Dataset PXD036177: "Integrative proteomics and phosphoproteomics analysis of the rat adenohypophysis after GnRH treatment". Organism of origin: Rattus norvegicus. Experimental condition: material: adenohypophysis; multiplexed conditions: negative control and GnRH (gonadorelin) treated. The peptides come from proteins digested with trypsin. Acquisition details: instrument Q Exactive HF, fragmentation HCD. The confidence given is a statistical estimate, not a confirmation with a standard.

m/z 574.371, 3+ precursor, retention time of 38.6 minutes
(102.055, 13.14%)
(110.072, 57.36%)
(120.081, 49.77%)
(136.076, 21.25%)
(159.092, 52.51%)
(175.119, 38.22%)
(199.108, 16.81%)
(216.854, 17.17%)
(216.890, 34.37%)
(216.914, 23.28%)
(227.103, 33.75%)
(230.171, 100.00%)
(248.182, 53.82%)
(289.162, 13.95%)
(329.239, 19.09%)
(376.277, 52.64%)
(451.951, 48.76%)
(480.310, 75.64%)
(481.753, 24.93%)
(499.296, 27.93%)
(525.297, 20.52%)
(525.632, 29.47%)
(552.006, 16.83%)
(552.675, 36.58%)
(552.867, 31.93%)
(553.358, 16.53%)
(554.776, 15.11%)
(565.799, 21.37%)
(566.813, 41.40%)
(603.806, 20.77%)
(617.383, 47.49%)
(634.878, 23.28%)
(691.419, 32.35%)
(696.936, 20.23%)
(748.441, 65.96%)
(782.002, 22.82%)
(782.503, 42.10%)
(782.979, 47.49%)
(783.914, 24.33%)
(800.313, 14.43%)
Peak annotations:
376.277,y(1) +K(tmt)
617.383,y(4) +PGS
696.936,y(9)++
329.239,b(1) +(tmt)-V
552.867,b(6)++
120.081,Imm-F
230.171,whole tag
Interpretation: (tmt)-VFASLK(tmt)PGSK(tmt)
Conf.: 90%
Modified residues: a TMT 6/10/11-plex tag on the N-terminus, a TMT 6/10/11-plex tag on K6 and a TMT 6/10/11-plex tag on K10
Elemental formula: C72[13C]12H140N15[15N]3O19
Theoretical neutral mass: 1720.0856 Da
Intensity explained: 24%
Protein: KICSTOR subunit 2 (Kics2, A0ABK0LKT6)
Precursor neutral mass: 1720.091 Da
Order not shown by the fragments: F2-K6, P7-S9